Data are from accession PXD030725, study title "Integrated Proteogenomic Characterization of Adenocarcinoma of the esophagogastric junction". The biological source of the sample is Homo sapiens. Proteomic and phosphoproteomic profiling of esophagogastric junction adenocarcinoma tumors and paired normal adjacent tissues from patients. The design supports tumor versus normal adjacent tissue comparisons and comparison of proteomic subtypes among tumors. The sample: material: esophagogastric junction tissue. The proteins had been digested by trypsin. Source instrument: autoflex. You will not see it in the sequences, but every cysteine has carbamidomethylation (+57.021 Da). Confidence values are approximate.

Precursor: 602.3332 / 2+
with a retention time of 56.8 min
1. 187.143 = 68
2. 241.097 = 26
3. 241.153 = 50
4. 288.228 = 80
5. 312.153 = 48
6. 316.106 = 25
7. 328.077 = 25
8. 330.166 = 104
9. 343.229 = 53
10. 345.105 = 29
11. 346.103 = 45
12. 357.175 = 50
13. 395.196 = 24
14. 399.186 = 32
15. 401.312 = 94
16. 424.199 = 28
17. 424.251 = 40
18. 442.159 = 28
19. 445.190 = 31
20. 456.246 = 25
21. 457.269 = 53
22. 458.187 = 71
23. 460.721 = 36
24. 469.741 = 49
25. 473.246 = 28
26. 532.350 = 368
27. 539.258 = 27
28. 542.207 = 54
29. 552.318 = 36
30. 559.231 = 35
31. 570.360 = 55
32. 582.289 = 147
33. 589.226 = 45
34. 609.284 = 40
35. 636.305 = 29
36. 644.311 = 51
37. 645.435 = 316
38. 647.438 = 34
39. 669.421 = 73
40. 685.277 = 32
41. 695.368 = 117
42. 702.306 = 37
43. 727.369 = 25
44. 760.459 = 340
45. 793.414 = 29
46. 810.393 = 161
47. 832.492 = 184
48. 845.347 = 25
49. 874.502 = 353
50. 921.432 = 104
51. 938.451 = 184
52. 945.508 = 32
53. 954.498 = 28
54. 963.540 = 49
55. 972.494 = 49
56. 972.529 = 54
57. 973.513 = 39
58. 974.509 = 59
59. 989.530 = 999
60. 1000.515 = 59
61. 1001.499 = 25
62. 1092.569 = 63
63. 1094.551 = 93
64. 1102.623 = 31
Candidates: {"TDLDNSIGIKK": 0.70, "TLDDNSIGIKK": 0.15}
Observed mass: 1202.652 Da
Marked peaks for the first candidate:
312.153 b3-H2O
330.166 b3
445.190 b4
542.207 b5-NH3
559.231 b5
645.435 y6
874.502 y8
1102.623 y10